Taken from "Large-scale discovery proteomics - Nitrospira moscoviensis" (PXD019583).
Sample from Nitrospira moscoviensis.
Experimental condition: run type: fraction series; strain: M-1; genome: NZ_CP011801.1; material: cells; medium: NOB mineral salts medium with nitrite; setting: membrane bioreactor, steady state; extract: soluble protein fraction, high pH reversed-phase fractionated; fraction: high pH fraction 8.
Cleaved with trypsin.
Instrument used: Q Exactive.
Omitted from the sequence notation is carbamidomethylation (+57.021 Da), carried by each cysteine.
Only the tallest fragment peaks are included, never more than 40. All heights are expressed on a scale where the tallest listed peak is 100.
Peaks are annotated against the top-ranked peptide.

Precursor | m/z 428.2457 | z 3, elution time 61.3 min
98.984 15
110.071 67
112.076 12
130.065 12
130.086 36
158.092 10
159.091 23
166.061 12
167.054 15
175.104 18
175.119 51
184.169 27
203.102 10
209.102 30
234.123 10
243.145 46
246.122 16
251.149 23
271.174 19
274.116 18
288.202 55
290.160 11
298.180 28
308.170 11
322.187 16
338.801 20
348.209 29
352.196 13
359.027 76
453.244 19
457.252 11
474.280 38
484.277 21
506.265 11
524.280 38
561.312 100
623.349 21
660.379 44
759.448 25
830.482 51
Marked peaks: y1 +R = 175.119, y2 +L = 288.202, y3 +W = 474.280, y4 +S = 561.312, y5 +V = 660.379, y6 +V = 759.448, y7 +A = 830.482, y8++ +H = 484.277, b2 +TT = 203.102, b4 +LH = 453.244, b5 +A = 524.280, b6 +V = 623.349, y1-NH3 = 158.092, y2-NH3 = 271.174, y3-NH3 = 457.252, b5-H2O = 506.265, internal-HA = 209.102, internal-SW-CO = 246.122, internal-LH = 251.149, internal-SW = 274.116, internal-HAV = 308.170, internal-LHA = 322.187, internal-TLH = 352.196, Imm-H = 110.071, Imm-W = 159.091
Matches: {"TTLHAVVSWLR": "99%"}
Modifications: none
Error: -3.2 ppm
Intensity explained: 67%
Backbone bonds with an ion: 9 of 10
Source protein: NAD kinase (ppnK, A0A0K2GC27)
Location: 19-29
Protein's organism: Nitrospira moscoviensis
Observed mass: 1281.715 Da